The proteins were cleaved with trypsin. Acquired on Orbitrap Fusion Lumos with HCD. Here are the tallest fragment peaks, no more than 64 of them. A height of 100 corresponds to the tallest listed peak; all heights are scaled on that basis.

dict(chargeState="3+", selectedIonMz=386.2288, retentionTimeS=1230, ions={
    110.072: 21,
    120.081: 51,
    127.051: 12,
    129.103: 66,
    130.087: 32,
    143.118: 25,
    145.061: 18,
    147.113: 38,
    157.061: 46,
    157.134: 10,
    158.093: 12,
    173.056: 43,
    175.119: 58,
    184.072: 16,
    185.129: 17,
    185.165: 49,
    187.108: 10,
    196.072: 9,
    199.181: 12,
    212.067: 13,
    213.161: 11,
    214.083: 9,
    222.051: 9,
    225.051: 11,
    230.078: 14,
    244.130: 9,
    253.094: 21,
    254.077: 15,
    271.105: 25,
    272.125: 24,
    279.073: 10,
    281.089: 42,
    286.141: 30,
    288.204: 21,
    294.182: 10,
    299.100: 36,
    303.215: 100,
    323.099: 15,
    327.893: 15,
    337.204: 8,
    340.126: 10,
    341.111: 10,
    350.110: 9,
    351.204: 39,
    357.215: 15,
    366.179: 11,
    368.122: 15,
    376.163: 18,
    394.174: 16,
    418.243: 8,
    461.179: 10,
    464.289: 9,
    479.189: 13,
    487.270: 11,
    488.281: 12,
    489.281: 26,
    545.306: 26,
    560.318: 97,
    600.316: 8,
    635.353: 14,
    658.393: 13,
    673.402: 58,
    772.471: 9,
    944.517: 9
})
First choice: VLGDVIAADKR [0.99]
Modified residues: none; Theoretical neutral mass: 1155.6612 Da; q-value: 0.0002
Assignments:
y1: 175.119
y2: 303.215
y3: 418.243
y4: 489.281
y5: 560.318
y6: 673.402
y6++: 337.204
y7: 772.471
y9: 944.517
b2: 213.161
y1-NH3: 158.093
a2: 185.165
int(GDV): 272.125
int(LGD): 286.141